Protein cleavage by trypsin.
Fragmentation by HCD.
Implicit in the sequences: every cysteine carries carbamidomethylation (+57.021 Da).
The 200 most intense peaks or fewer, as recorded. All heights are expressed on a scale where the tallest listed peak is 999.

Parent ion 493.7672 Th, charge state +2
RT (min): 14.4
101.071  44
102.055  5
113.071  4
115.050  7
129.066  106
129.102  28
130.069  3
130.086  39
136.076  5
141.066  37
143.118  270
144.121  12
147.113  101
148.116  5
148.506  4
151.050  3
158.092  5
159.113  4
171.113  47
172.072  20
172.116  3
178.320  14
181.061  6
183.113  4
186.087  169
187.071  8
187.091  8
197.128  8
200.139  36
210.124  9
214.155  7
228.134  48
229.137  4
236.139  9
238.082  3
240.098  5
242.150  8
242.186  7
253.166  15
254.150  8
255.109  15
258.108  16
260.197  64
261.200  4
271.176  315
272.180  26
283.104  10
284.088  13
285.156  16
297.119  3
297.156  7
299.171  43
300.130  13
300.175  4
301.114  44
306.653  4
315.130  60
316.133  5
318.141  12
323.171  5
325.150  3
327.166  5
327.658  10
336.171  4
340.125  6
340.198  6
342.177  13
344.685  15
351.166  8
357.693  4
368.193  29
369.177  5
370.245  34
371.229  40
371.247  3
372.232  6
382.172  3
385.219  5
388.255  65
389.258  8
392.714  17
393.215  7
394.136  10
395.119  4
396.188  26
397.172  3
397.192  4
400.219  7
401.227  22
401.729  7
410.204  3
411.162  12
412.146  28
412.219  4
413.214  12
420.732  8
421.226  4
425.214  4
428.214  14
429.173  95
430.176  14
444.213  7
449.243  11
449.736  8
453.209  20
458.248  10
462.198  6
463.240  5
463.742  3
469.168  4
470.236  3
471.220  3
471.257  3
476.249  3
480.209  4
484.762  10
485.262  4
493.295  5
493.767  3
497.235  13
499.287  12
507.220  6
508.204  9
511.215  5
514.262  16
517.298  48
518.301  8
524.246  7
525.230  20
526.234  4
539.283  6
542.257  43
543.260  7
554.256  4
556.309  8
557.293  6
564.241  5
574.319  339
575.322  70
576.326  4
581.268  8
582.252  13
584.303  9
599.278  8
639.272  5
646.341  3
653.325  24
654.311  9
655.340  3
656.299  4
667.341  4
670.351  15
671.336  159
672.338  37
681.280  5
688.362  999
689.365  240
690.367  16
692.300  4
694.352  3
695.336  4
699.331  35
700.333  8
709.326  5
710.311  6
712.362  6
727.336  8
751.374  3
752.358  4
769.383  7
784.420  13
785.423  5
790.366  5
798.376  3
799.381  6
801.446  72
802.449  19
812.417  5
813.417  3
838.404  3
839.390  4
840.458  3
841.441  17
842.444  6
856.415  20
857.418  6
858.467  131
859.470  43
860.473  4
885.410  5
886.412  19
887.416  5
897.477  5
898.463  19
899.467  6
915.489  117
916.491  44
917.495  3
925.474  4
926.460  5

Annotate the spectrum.
m/z 101.071: a2
m/z 102.055: E immonium
m/z 115.050: GG internal
m/z 129.066: b2
m/z 129.102: y1-H2O
m/z 130.069: b2 isotope
m/z 130.086: y1-NH3
m/z 143.118: GI-CO internal
m/z 144.121: GI-CO internal isotope
m/z 147.113: y1
m/z 148.116: y1 isotope
m/z 158.092: a3
m/z 171.113: GI internal
m/z 172.072: NG internal
m/z 172.116: GI internal isotope
m/z 186.087: b3
m/z 187.071: GE internal
m/z 187.091: b3 isotope
m/z 200.139: IN-CO internal
m/z 214.155: QI-CO internal
m/z 228.134: IN internal
m/z 229.137: IN internal isotope
m/z 240.098: EQ-H2O internal
m/z 242.150: QI internal
m/z 242.186: y2-H2O
m/z 258.108: EQ internal
m/z 260.197: y2
m/z 261.200: y2 isotope
m/z 271.176: a4
m/z 272.180: a4 isotope
m/z 283.104: NGE-H2O internal
m/z 285.156: GIN internal
m/z 297.119: GEQ-H2O internal
m/z 299.171: b4
m/z 300.175: b4 isotope
m/z 301.114: NGE internal
m/z 315.130: GEQ internal
m/z 316.133: GEQ internal isotope
m/z 336.171: y6-NH3++
m/z 342.177: GGIN internal
m/z 344.685: y6++
m/z 370.245: y3-H2O
m/z 371.229: y3-NH3
m/z 371.247: y3-H2O isotope
m/z 372.232: y3-NH3 isotope
m/z 385.219: a5
m/z 388.255: y3
m/z 389.258: y3 isotope
m/z 392.714: y7-NH3++
m/z 393.215: y7-NH3++ isotope
m/z 396.188: b5-NH3
m/z 397.192: b5-NH3 isotope
m/z 401.227: y7++
m/z 401.729: y7++ isotope
m/z 413.214: b5
m/z 420.732: y8-H2O++
m/z 421.226: y8-NH3++
m/z 428.214: GEQI internal
m/z 429.173: NGEQ internal
m/z 430.176: NGEQ internal isotope
m/z 449.243: y9-H2O++
m/z 449.736: y9-NH3++
m/z 453.209: b6-NH3
m/z 458.248: y9++
m/z 470.236: b6
m/z 484.762: prec-H2O++
m/z 485.262: prec-H2O++ isotope
m/z 493.767: prec++
m/z 499.287: y4-H2O
m/z 517.298: y4
m/z 518.301: y4 isotope
m/z 556.309: y5-H2O
m/z 557.293: y5-NH3
m/z 574.319: y5
m/z 575.322: y5 isotope
m/z 576.326: y5 2nd isotope
m/z 581.268: b7-H2O
m/z 582.252: b7-NH3
m/z 599.278: b7
m/z 670.351: y6-H2O
m/z 671.336: y6-NH3
m/z 672.338: y6-NH3 isotope
m/z 688.362: y6
m/z 689.365: y6 isotope
m/z 690.367: y6 2nd isotope
m/z 709.326: b8-H2O
m/z 710.311: b8-NH3
m/z 727.336: b8
m/z 784.420: y7-NH3
m/z 785.423: y7-NH3 isotope
m/z 801.446: y7
m/z 802.449: y7 isotope
m/z 840.458: y8-H2O
m/z 841.441: y8-NH3
m/z 842.444: y8-NH3 isotope
m/z 858.467: y8
m/z 859.470: y8 isotope
m/z 860.473: y8 2nd isotope
m/z 897.477: y9-H2O
m/z 898.463: y9-NH3
m/z 899.467: y9-NH3 isotope
m/z 915.489: y9
m/z 916.491: y9 isotope
m/z 917.495: y9 2nd isotope

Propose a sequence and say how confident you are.
AGGINGEQIK
Estimated confidence: confident
Also possible: none

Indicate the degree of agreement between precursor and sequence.
A theoretical m/z of 493.7669 puts the error at +0.6 ppm.

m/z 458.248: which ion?
That's y9++ at m/z 458.248, in other words the last 9 residues (GGINGEQIK), charge 2+.

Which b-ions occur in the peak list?
b2, b3, b4, b5, b6, b7 and b8.

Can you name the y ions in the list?
y1, y2, y3, y4, y5, y6, y7, y8 and y9.